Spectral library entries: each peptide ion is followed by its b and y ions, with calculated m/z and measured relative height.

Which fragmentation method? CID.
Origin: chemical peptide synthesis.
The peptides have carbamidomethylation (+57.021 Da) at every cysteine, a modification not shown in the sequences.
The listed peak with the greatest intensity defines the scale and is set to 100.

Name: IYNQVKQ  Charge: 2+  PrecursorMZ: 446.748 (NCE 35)
147.076	17	y1+
275.171	18	y2+
277.155	33	b2+
374.240	13	y3+
390.206	2	y6++
391.198	6	b3+
502.298	10	y4+
519.256	8	b4+
616.341	100	y5+
618.325	35	b5+
746.420	25	b6+
779.405	15	y6+

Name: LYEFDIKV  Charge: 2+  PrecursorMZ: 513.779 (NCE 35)
246.181	9	y2+
277.155	42	b2+
359.265	24	y3+
406.197	21	b3+
455.239	44	b7++
457.237	5	y7++
474.292	9	y4+
553.266	2	b4+
621.361	28	y5+
668.293	20	b5+
750.403	100	y6+
781.377	26	b6+
909.472	34	b7+
913.467	9	y7+

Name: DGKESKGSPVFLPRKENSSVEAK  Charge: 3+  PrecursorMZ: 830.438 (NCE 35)
301.151	1	b3+
347.193	1	y3+
430.193	10	b4+
517.225	5	b5+
566.785	2	b11++
622.833	2	y11++
623.327	6	b12++
645.320	9	b6+
679.375	2	y12++
702.342	2	b7+
734.368	5	y7+
749.904	5	b14++
752.910	2	y13++
789.374	4	b8+
802.444	1	y14++
813.952	2	b15++
850.970	21	y15++
863.411	2	y8+
878.473	5	b16++
894.486	12	y16++
922.997	100	y17++
935.495	1	b17++
979.010	5	b18++
985.495	2	b10+
987.044	15	y18++
991.505	2	y9+
1022.527	9	b19++
1030.560	67	y19++
1072.061	6	b20++
1095.082	36	y20++
1132.563	2	b11+
1136.582	51	b21++
1159.129	2	y21++
1172.101	14	b22++
1244.659	4	y11+
1245.647	6	b12+

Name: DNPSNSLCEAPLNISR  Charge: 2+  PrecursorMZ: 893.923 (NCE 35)
262.151	2	y2+
375.235	4	y3+
414.162	1	b4+
489.278	7	y4+
528.205	2	b5+
602.362	2	y5+
615.237	5	b6+
687.346	1	y12++
699.415	69	y6+
728.321	10	b7+
730.862	2	y13++
770.452	38	y7+
779.388	100	y14++
836.410	29	y15++
899.495	4	y8+
1017.394	9	b9+
1059.525	28	y9+
1088.431	26	b10+
1172.609	8	y10+
1259.641	10	y11+
1298.568	4	b12+
1373.684	4	y12+
1412.611	2	b13+
1460.716	1	y13+
1525.695	7	b14+
1612.727	2	b15+

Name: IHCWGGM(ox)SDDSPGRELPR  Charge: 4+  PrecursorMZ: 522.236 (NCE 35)
175.119	4	y1+
251.150	11	b2+
272.172	2	y2+
299.134	3	b4++
327.644	7	b5++
356.155	10	b6++
364.214	2	y6++
385.256	2	y3+
410.202	16	y11+++
411.181	15	b3+
412.741	9	y7++
429.673	62	b7++
456.257	52	y8++
459.214	58	y12+++
473.189	21	b8++
478.221	19	y13+++
497.228	30	y14+++
514.298	100	y4+
530.702	5	b9++
559.255	8	y15+++
567.896	2	b15+++
571.283	27	y10++
588.216	8	b10++
597.260	19	b4+
605.591	9	b16+++
612.598	12	y16+++
614.799	100	y11++
631.732	4	b11++
637.942	2	b17+++
654.282	16	b5+
658.284	5	y17+++
670.399	3	y5+
680.258	4	b12++
688.317	19	y12++
708.769	3	b13++
711.303	28	b6+
716.828	7	y13++
727.421	2	y6+
745.339	8	y14++
858.339	6	b7+

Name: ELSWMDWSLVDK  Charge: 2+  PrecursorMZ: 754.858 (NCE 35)
243.134	11	b2+
262.140	12	y2+
330.166	3	b3+
361.208	14	y3+
374.205	1	y6++
474.292	14	y4+
497.239	1	y8++
516.245	5	b4+
561.324	51	y5+
590.279	31	y9++
633.795	22	y10++
647.286	7	b5+
690.337	14	y11++
747.404	18	y6+
862.430	84	y7+
948.392	5	b7+
993.471	100	y8+
1035.424	4	b8+
1148.508	4	b9+
1179.550	19	y9+
1247.577	18	b10+
1266.582	53	y10+
1362.604	7	b11+

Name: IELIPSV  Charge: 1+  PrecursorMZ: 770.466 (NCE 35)
243.134	22	b2+
302.171	100	y3+
356.218	67	b3+
415.255	6	y4+
469.302	92	b4+
528.339	3	y5+
566.355	5	b5+
653.387	16	b6+

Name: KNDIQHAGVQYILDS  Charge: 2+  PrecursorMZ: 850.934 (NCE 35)
334.161	1	y3+
358.172	2	b3+
447.245	2	y4+
471.256	2	b4+
546.283	3	b10++
599.315	4	b5+
610.308	4	y5+
615.809	4	y11++
627.815	15	b11++
684.357	43	b12++
736.374	9	b6+
738.367	6	y6+
740.899	46	b13++
786.886	7	y14++
798.412	100	b14++
807.411	15	b7+
837.435	1	y7+
864.432	2	b8+
963.501	8	b9+
965.494	3	y9+
1091.559	9	b10+
1102.553	7	y10+
1230.611	1	y11+
1254.623	6	b11+
1343.695	3	y12+
1367.707	3	b12+

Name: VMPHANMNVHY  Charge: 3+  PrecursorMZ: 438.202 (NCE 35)
231.116	7	b2+
389.171	7	y6++
493.219	1	y8++
532.251	3	y4+
541.745	100	y9++
566.263	1	b10++
607.266	2	y10++

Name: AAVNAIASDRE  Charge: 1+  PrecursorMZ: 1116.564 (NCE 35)
356.193	2	b4+
419.188	3	y3+
427.230	9	b5+
506.221	6	y4+
540.314	8	b6+
577.258	10	y5+
611.351	26	b7+
690.342	11	y6+
698.383	5	b8+
761.379	19	y7+
813.410	3	b9+
875.422	4	y8+
969.511	100	b10+
974.490	12	y9+
1045.527	5	y10+

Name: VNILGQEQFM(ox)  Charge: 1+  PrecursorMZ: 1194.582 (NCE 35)
440.287	2	b4+
441.180	11	y3+
497.308	3	b5+
570.223	12	y4+
625.367	17	b6+
698.281	9	y5+
754.409	37	b7+
755.303	62	y6+
868.387	44	y7+
882.468	43	b8+
981.471	29	y8+
1029.536	100	b9+
1095.514	7	y9+

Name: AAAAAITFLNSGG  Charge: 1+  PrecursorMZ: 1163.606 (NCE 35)
356.193	1	b5+
447.220	1	y5+
469.277	5	b6+
570.325	7	b7+
594.288	2	y6+
695.336	16	y7+
717.393	41	b8+
808.420	6	y8+
830.477	60	b9+
879.457	4	y9+
944.520	35	b10+
950.494	3	y10+
1021.531	5	y11+
1031.552	100	b11+
1088.573	58	b12+
1092.568	3	y12+

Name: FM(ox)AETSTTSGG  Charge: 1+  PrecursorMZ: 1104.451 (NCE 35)
366.148	10	b3+
495.191	27	b4+
509.220	4	y6+
596.238	28	b5+
610.268	58	y7+
683.271	37	b6+
739.310	9	y8+
784.318	70	b7+
810.348	72	y9+
885.366	100	b8+
957.383	7	y10+
972.398	88	b9+
1029.419	42	b10+

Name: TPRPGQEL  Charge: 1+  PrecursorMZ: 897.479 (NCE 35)
355.209	9	b3+
509.283	2	b5+
543.277	48	y5+
637.342	6	b6+
699.378	100	y6+
766.384	52	b7+
796.431	24	y7+